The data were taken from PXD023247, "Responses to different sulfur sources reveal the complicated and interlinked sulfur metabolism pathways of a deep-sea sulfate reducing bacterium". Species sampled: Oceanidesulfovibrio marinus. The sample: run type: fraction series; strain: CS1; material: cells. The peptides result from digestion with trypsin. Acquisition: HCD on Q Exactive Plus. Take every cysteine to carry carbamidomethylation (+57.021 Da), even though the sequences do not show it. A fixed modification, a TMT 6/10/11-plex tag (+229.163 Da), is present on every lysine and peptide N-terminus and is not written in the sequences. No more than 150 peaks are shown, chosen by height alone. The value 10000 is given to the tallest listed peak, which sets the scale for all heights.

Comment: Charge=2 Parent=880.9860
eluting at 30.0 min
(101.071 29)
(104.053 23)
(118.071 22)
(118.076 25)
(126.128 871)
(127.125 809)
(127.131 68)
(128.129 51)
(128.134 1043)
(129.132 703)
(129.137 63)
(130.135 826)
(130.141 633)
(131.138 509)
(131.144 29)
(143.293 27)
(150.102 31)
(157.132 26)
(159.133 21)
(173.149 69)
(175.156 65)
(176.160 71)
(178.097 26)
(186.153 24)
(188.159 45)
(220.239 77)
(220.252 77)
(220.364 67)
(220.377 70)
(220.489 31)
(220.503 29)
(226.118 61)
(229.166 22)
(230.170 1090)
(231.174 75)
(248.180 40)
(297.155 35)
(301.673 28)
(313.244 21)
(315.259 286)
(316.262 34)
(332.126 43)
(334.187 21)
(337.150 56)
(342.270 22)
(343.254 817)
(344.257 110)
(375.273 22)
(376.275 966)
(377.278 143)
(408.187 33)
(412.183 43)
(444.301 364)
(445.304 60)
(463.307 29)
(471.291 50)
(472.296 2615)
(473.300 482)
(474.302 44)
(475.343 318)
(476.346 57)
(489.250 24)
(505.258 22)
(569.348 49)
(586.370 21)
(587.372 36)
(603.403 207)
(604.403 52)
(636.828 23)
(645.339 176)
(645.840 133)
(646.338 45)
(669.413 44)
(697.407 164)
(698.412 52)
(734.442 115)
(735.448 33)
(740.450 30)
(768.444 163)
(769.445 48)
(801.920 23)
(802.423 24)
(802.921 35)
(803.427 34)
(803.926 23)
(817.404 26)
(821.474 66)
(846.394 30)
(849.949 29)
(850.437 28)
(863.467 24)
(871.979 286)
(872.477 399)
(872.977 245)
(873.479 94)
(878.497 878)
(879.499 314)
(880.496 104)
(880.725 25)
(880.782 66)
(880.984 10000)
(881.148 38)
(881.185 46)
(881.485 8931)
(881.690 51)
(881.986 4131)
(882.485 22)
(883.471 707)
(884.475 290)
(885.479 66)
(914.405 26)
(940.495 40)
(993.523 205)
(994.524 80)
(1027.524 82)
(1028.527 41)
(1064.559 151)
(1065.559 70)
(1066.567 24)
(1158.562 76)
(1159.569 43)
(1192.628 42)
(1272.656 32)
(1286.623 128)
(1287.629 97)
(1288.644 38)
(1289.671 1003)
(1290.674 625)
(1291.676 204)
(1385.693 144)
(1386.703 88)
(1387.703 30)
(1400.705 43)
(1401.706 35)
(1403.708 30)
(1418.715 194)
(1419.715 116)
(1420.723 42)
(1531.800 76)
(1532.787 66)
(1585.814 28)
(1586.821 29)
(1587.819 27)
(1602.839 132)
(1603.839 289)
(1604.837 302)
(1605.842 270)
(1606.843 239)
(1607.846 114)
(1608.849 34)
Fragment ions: 376.28 is y1 +K; 475.34 is y2 +V; 603.40 is y3 +Q; 734.44 is y4 +M; 821.47 is y5 +S; 878.50 is y6 +G; 993.52 is y7 +D; 1064.56 is y8 +A; 1192.63 is y9 +Q; 1289.67 is y10 +P; 645.34 is y10 2+; 1418.72 is y11 +E; 343.25 is b1 +L; 472.30 is b2 +E; 569.35 is b3 +P; 697.41 is b4 +Q; 768.44 is b5 +A; 883.47 is b6 +D; 940.50 is b7 +G; 1027.52 is b8 +S; 1158.56 is b9 +M; 1286.62 is b10 +Q; 1385.69 is b11 +V; 586.37 is y3-NH3; 1272.66 is y10-NH3; 636.83 is y10-NH3 2+; 1400.71 is y11-H2O; 315.26 is a1; 444.30 is a2; 669.41 is a4; 740.45 is a5; 871.98 is precursor-H2O 2+; 872.48 is precursor-NH3 2+; 880.98 is precursor 2+; 226.12 is internal PQ; 297.16 is internal PQA; 412.18 is internal PQAD; 101.07 is imm(Q); 104.05 is imm(M); 230.17 is intact tag; 126.13 is reporter ion; 127.13 is reporter ion; 127.13 is reporter ion; 128.13 is reporter ion; 128.13 is reporter ion; 129.13 is reporter ion; 129.14 is reporter ion; 130.14 is reporter ion; 130.14 is reporter ion; 131.14 is reporter ion; 131.14 is reporter ion; 231.17 is intact tag isotope; 316.26 is a1 isotope; 344.26 is b1 isotope; 377.28 is y1 isotope; 445.30 is a2 isotope; 473.30 is b2 isotope; 474.30 is b2 2nd isotope; 476.35 is y2 isotope; 604.40 is y3 isotope; 645.84 is y10 2+ isotope; 646.34 is y10 2+ 2nd isotope; 698.41 is b4 isotope; 735.45 is y4 isotope; 769.45 is b5 isotope; 872.98 is precursor-NH3 2+ isotope; 873.48 is precursor-NH3 2+ 2nd isotope; 879.50 is y6 isotope; 880.50 is y6 2nd isotope; 881.49 is precursor 2+ isotope; 881.99 is precursor 2+ 2nd isotope; 882.49 is precursor 2+ 3rd isotope; 884.48 is b6 isotope; 885.48 is b6 2nd isotope; 994.52 is y7 isotope; 1028.53 is b8 isotope; 1065.56 is y8 isotope; 1066.57 is y8 2nd isotope; 1159.57 is b9 isotope; 1287.63 is b10 isotope; 1290.67 is y10 isotope; 1291.68 is y10 2nd isotope; 1386.70 is b11 isotope; 1387.70 is b11 2nd isotope; 1401.71 is y11-H2O isotope; 1419.72 is y11 isotope; 1420.72 is y11 2nd isotope
Likeliest peptide: LEPQADGSMQVK (99%)
Formula: C70[13C]8H131N17[15N]2O24S
Theoretical neutral mass: 1759.9544 Da
Organism: Oceanidesulfovibrio marinus
Measured neutral mass: 1759.957 Da